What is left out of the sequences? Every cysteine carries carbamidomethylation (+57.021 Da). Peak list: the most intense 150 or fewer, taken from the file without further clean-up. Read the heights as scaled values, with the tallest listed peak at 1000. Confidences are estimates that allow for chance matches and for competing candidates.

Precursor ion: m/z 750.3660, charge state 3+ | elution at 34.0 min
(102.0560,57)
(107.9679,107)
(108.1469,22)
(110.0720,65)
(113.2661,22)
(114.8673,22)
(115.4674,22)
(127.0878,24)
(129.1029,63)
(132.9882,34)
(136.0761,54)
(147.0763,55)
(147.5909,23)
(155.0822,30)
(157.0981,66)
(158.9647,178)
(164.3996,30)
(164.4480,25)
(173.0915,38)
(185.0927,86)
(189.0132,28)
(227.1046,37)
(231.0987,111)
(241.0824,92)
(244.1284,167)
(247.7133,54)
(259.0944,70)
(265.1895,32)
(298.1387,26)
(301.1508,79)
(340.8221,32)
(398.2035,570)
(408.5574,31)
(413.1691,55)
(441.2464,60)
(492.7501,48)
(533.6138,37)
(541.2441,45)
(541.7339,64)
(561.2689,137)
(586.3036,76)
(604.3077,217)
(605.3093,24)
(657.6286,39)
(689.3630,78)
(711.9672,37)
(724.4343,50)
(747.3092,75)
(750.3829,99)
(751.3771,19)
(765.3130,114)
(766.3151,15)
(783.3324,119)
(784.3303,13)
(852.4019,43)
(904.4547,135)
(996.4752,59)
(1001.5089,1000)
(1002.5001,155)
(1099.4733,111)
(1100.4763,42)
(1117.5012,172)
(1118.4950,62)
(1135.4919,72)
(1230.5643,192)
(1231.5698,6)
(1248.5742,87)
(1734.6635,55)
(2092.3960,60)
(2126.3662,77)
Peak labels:
| m/z | ion |
|---|---|
| 147.08 | y1 |
| 244.13 | y2 |
| 301.15 | y3 |
| 398.20 | y4 |
| 561.27 | y5 |
| 689.36 | y6 |
| 904.45 | y8 |
| 1001.51 | y9 |
| 259.09 | b2 |
| 783.33 | b7 |
| 1135.49 | b11 |
| 1248.57 | b12 |
| 227.10 | y2-NH3 |
| 492.75 | y9-NH3++ |
| 241.08 | b2-H2O |
| 413.17 | b4-H2O |
| 765.31 | b7-H2O |
| 1117.50 | b11-H2O |
| 1230.56 | b12-H2O |
| 102.06 | a1 |
| 231.10 | a2 |
| 127.09 | internal-PG-CO |
| 155.08 | internal-PG |
| 157.10 | internal-PS-CO |
| 173.09 | internal-AT |
| 185.09 | internal-PS |
| 441.25 | internal-PSQK |
| 604.31 | internal-PSQKY |
| 110.07 | imm H |
| 136.08 | imm Y |
| 605.31 | internal-PSQKY M+1 |
| 766.32 | b7-H2O M+1 |
| 784.33 | b7 M+1 |
| 1118.50 | b11-H2O M+1 |
| 1231.57 | b12-H2O M+1 |
Suggested sequence: EEATNTHPPASLPSQKYPGPQ
ID confidence: confident
Formula: C98H149N27O34
Precursor mass error: +0.1 ppm
Bond coverage: 11 of 20
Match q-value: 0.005
Source protein: Chromogranin-A (CHGA, P10645)
Location: 178-198
Organism: Homo sapiens

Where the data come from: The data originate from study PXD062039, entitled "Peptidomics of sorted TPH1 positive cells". The sample analysed here came from Homo sapiens. The samples were not digested with a protease. These spectra were measured on Q Exactive.